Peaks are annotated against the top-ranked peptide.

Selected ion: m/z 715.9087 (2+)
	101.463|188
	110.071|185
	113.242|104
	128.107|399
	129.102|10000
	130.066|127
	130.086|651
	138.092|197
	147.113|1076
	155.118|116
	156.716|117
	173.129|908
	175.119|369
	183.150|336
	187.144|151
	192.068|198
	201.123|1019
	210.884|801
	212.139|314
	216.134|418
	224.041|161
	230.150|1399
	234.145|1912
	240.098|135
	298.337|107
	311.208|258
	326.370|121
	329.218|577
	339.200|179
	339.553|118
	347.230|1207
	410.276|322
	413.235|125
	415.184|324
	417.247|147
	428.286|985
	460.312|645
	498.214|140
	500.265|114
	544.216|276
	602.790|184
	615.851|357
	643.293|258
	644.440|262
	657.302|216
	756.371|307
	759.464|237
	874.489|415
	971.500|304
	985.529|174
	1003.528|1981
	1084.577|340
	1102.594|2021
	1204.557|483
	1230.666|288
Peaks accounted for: 147.113 y_1 +K | 234.145 y_2 +S | 347.230 y_3 +L | 460.312 y_4 +I | 644.440 y_6 +AL | 759.464 y_7 +D | 874.489 y_8 +D | 1003.528 y_9 +E | 1102.594 y_10 +V | 615.851 y_11++ +K | 201.123 b_2 +VT | 329.218 b_3 +K | 428.286 b_4 +V | 971.500 b_9 | 1084.577 b_10 +I | 129.102 y_1-H2O | 130.086 y_1-NH3 | 216.134 y_2-H2O | 985.529 y_9-H2O | 311.208 b_3-H2O | 410.276 b_4-H2O | 173.129 a_2 | 212.139 internal TK-H2O | 230.150 internal TK | 415.184 internal DDAL
Ranked matches:
- VTKVEDDALILSK - confident, 99%
Molecular formula: C63H111N15O22 | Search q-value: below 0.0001 | Protein: Small ribosomal subunit protein bS1 homolog (ypfD, P38494) | Location: 71-83 | Taxon: Bacillus subtilis | Observed mass: 1429.803 Da | Order taken from the database: V1-T2, A8-L9

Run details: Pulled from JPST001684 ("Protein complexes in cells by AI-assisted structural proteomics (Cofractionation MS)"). The origin of the sample is Bacillus subtilis subsp. subtilis str. 168. Conditions of this sample: strain: 168. Digestion protease: trypsin. MS/MS acquired on Q Exactive.